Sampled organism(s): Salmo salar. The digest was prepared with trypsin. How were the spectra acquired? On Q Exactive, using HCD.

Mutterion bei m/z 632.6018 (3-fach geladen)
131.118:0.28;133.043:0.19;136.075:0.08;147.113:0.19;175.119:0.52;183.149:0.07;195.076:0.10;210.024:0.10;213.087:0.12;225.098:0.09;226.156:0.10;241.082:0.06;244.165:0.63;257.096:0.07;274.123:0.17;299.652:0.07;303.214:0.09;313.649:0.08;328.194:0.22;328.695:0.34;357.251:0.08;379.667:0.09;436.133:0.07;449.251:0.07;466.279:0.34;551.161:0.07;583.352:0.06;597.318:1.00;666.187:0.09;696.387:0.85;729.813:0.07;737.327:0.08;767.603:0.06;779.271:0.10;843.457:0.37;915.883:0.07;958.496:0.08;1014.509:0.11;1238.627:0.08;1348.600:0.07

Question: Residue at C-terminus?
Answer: R, that is, arginine.

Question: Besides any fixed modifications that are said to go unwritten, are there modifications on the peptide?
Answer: Yes, the peptide has carbamidomethylation on C2, oxidation on M3 and carbamidomethylation on C7.

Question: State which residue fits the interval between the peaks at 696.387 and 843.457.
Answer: gap=147.070; residue=phenylalanine (F); residue mass=147.068

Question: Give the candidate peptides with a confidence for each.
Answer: LC[Carbamidomethyl]M[Oxidation]QDDC[Carbamidomethyl]NFVMYKR
Confidence: 99%

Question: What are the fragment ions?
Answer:
* 597.318 = y4
* 696.387 = y5
* 175.119 = y1
* 843.457 = y6
* 466.279 = y3
* 133.043 = imm(C(cam))
* 274.123 = b2
* 779.271 = b6
* 303.214 = y2
* 136.075 = imm(Y)
* 729.813 = y11-17^2
* 436.133 = internal C[Carbamidomethyl]M[Oxidation]Q
* 449.251 = y3-17
* 551.161 = internal C[Carbamidomethyl]M[Oxidation]QD

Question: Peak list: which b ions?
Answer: b2 and b6.